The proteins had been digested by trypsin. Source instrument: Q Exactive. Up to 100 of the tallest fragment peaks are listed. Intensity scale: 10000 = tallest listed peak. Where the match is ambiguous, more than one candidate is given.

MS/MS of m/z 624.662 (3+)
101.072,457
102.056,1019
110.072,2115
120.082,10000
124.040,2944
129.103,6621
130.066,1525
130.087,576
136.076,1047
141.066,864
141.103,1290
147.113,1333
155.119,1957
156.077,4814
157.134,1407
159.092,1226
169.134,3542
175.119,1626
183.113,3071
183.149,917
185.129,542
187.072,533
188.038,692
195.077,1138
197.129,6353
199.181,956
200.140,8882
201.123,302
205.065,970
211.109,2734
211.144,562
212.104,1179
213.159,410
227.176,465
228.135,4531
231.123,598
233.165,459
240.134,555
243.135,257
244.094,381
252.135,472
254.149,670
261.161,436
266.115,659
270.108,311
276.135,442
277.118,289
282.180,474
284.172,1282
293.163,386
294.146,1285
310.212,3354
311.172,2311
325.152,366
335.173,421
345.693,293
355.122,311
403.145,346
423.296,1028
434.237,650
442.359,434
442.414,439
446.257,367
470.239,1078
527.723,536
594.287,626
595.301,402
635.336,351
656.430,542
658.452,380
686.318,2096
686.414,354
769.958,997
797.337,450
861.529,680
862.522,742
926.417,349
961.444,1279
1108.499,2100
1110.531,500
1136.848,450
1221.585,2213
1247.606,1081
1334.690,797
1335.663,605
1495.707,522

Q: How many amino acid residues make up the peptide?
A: Peptide length = 16 residues.

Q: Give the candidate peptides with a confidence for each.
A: NLNPVILFFQSEGEKH (prob. 0.99)

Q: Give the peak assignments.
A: [(120.082, "imm(F)"), (200.140, "a2+"), (156.077, "y1+"), (228.135, "b2+"), (310.212, "internal-PVI"), (211.109, "b2-NH3+"), (311.172, "internal-NPV"), (1221.585, "y10+"), (110.072, "imm(H)"), (1108.499, "y9+"), (686.318, "y6+"), (284.172, "y2+"), (961.444, "y8+"), (470.239, "y4+"), (423.296, "internal-PVIL"), (102.056, "imm(E)"), (1334.690, "y11+"), (101.072, "imm(Q)"), (797.337, "y7-NH3+"), (325.152, "b3-NH3+"), (403.145, "internal-SEGE")]

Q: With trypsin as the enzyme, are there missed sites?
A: n = 1; after K15.